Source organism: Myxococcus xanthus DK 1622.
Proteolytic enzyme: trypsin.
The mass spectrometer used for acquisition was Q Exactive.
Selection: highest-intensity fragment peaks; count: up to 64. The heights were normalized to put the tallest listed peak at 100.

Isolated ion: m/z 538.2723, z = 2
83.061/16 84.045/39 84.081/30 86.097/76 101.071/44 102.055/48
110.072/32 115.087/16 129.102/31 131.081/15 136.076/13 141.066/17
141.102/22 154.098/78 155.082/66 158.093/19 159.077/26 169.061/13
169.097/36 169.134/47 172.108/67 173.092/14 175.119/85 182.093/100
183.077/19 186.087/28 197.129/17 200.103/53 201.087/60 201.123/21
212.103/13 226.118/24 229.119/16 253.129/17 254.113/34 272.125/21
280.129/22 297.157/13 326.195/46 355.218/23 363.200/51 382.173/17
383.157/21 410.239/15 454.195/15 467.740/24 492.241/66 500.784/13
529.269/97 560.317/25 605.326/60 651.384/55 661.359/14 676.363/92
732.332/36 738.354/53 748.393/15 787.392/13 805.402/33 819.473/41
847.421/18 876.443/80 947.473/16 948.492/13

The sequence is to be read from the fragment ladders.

The precursor is at m/z 538.2723, its charge is 2+, and its neutral mass is 1074.530 Da.

y series (read from the C-terminus; start 19.018, water plus a proton):
y1 175.119: +156.101 = R
y3 363.200: +188.081 = tentatively G + M, or S + T, order unknown
y4 492.241: +129.041 = E
y5 605.326: +113.085 = L/I
y6 676.363: +71.037 = A
y7 805.402: +129.039 = E
y8 876.443: +71.041 = A
y9 947.473: +71.030 = A
From the last y ion to the intact peptide (MH+): 128.06 = Q

Sequence with mass gaps: QAAEALE[gap 188.081]R. Any L could be I.

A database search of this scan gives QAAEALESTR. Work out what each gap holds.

188.081: ST, 188.080 by calculation
Total: 1074.531 Da calculated, 1074.530 Da from the precursor.

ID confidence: near certain
Fragment assignments: 84.045 [Imm-E-18] | 86.097 [Imm-L/I] | 101.071 [a1] | 102.055 [Imm-E] | 158.093 [y1-17] | 172.108 [a2] | 173.092 [internal-AE-28] | 175.119 [y1] | 182.093 [b2-18] | 183.077 [b2-17] | 200.103 [b2] | 201.087 [internal-AE] | 253.129 [b3-18] | 254.113 [b3-17] | 272.125 [internal-AAE] | 363.200 [y3] | 382.173 [b4-18] | 383.157 [b4-17] | 454.195 [b5-17] | 492.241 [y4] | 529.269 [parent-18^2] | 605.326 [y5] | 676.363 [y6] | 787.392 [y7-18] | 805.402 [y7] | 876.443 [y8] | 947.473 [y9]